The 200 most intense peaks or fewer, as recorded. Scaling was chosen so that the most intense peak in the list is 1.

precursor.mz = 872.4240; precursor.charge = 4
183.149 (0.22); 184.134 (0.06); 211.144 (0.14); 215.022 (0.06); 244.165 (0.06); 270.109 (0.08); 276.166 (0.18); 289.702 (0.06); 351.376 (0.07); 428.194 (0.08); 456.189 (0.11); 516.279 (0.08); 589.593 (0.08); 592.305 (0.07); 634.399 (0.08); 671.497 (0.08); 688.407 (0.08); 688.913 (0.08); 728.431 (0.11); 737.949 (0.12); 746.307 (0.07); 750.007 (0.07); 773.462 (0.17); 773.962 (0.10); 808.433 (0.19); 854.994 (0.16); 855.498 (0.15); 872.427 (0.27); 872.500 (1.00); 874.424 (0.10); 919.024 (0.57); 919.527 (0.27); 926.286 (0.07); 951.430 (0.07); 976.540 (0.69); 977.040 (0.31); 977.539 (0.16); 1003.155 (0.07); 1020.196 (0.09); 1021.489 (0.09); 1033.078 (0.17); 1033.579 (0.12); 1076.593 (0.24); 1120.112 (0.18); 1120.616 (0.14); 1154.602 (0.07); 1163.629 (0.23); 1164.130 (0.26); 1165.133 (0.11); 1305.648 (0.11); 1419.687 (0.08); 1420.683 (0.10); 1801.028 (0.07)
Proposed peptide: WDSDMAPDGWSSSIDGAYAVIHLAGRPLLETR
Confidence in the match: 90%
Elemental formula: C154H232N42O49S; Monoisotopic mass: 3485.6674 Da; Error: -0.1 ppm; Share of listed intensity explained: 63%; From protein: TIGR01777 family protein (CT0131, Q8KG37); Position in protein: 52-83; Organism: Chlorobaculum tepidum; Residues the ladder does not order: W1-W10, G16-A17, I21-R26, P27-E30, T31-R32
Peak identities: 976.540: y18++, 919.024: y17++, 977.040: y18++ M+1, 919.527: y17++ M+1, 872.427: prec++++, 1164.130: y22++ M+1, 1076.593: y20++, 1163.629: y22++, 183.149: int(PL-CO), 276.166: y2, 1120.112: y21++, 773.462: y14++, 1033.078: y19++, 854.994: y15++, 977.539: y18++ M+2, 855.498: y15++ M+1, 211.144: int(PL), 1120.616: y21++ M+1, 1033.579: y19++ M+1, 737.949: y13++, 728.431: y6, 456.189: int(PDGW), 773.962: y14++ M+1, 688.913: y12++ M+1, 270.109: int(PDG), 688.407: y12++

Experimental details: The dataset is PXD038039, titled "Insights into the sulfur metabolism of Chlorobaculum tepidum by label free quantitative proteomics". Taxon: Chlorobaculum tepidum TLS. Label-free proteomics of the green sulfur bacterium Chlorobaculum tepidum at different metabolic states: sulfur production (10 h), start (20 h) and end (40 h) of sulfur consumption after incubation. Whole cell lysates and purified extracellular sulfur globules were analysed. Sample conditions: material: whole cell lysate; time: 40 hours post incubation. Enzymatic digestion was performed using trypsin. Spectra were acquired by HCD fragmentation.